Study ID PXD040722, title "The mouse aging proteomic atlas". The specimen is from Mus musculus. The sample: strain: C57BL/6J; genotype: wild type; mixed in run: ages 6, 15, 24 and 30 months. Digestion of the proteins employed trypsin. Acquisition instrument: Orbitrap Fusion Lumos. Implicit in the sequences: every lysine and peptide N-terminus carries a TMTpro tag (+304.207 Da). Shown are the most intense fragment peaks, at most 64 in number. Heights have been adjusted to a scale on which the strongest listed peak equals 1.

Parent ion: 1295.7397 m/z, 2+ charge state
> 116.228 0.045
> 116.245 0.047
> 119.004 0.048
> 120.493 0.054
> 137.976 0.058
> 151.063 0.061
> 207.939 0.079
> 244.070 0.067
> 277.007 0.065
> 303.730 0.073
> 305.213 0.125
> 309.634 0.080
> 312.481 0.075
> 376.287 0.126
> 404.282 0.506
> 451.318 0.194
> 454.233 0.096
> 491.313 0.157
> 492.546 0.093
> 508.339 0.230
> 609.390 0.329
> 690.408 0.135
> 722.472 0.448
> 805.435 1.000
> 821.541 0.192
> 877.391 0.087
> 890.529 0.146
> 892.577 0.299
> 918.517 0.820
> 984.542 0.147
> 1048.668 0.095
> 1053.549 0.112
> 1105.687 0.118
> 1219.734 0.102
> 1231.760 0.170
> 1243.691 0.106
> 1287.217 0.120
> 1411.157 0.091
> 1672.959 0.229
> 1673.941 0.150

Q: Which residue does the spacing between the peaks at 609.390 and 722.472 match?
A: The step is 113.082; leucine or isoleucine (L/I) has residue mass 113.084 and matches it.

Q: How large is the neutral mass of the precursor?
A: From (m/z − 1.00728) × 2 we get 2589.465 Da.

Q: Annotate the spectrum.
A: 305.213 (tag ion) | 376.287 (a1) | 404.282 (b1) | 451.318 (y1) | 491.313 (b2) | 508.339 (y2) | 609.390 (y3) | 690.408 (b4) | 722.472 (y4) | 805.435 (b5) | 821.541 (y5) | 890.529 (a6) | 892.577 (y6) | 918.517 (b6) | 1048.668 (y8) | 1105.687 (y9) | 1219.734 (y10) | 1287.217 (precursor-NH3^2) | 1672.959 (y14)

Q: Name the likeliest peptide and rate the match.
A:
  VSAQDLPNIENGGVAVLTGK - 0.99

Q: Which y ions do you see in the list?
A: y1, y2, y3, y4, y5, y6, y8, y9, y10 and y14.

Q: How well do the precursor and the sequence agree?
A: With a calculated m/z of 1295.7384, the error comes to +1.0 ppm.

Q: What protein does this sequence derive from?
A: Apoptosis-inducing factor 1, mitochondrial (Aifm1, Q9Z0X1), residues 211 to 230.

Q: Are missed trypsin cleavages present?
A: Missed sites: 0.